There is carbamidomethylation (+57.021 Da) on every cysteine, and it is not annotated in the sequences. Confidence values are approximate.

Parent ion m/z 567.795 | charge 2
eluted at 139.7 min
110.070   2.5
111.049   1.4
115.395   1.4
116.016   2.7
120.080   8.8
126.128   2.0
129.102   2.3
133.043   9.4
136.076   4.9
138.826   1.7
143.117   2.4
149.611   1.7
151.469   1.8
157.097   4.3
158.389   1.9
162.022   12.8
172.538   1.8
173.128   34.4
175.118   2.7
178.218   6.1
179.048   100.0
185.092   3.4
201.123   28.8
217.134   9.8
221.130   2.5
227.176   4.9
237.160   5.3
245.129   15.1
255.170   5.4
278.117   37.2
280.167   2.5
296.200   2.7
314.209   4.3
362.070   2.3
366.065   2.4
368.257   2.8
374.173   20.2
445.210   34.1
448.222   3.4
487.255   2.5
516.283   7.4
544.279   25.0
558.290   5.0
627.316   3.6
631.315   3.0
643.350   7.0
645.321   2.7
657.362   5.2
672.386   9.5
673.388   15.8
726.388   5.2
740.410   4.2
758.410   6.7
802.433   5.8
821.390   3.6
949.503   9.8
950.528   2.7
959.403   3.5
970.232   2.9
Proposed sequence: SILPFEAVVC (confident, 99%)
Mods: only the fixed ones | Elemental formula: C52H83N11O15S | Calculated mass: 1133.5791 Da | Explained intensity: 69% | Cleavages seen: 6 of 9 | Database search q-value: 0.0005 | Protein match: Retinol dehydrogenase 10 (RDH10, Q8IZV5) | Position in protein: 301-310 | Protein's organism: Homo sapiens | Measured neutral mass: 1133.575 Da | Residues whose order the peaks leave open: S1-I2, P4-E6
Explained peaks:
110.070   2.5 unknown
111.049   1.4 unknown
115.395   1.4 unknown
116.016   2.7 unknown
120.080   8.8 Imm-F
126.128   2.0 unknown
129.102   2.3 unknown
133.043   9.4 Imm-C(cam)
136.076   4.9 unknown
138.826   1.7 unknown
143.117   2.4 unknown
149.611   1.7 unknown
151.469   1.8 unknown
157.097   4.3 unknown
158.389   1.9 unknown
162.022   12.8 unknown
172.538   1.8 unknown
173.128   34.4 a2
175.118   2.7 unknown
178.218   6.1 unknown
179.048   100.0 y1
185.092   3.4 unknown
201.123   28.8 b2
217.134   9.8 internal PF-CO
221.130   2.5 unknown
227.176   4.9 internal IL
237.160   5.3 unknown
245.129   15.1 internal PF
255.170   5.4 unknown
278.117   37.2 y2
280.167   2.5 unknown
296.200   2.7 b3-H2O
314.209   4.3 b3
362.070   2.3 unknown
366.065   2.4 unknown
368.257   2.8 unknown
374.173   20.2 internal PFE
445.210   34.1 internal PFEA
448.222   3.4 y4
487.255   2.5 internal LPFE
516.283   7.4 unknown
544.279   25.0 internal PFEAV
558.290   5.0 unknown
627.316   3.6 unknown
631.315   3.0 unknown
643.350   7.0 internal PFEAVV
645.321   2.7 unknown
657.362   5.2 unknown
672.386   9.5 unknown
673.388   15.8 unknown
726.388   5.2 unknown
740.410   4.2 b7-H2O
758.410   6.7 b7
802.433   5.8 unknown
821.390   3.6 y7
949.503   9.8 unknown
950.528   2.7 unknown
959.403   3.5 unknown
970.232   2.9 unknown

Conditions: Organism of origin: Homo sapiens. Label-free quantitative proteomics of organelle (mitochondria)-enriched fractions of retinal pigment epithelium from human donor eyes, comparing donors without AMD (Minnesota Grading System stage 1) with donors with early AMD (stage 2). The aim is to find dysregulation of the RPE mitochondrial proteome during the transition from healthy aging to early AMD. Sample details: material: retinal pigment epithelium, organelle-enriched fraction; clinical group: early AMD (Minnesota Grading System stage 2). Digest: trypsin. Which instrument? Orbitrap Fusion Lumos.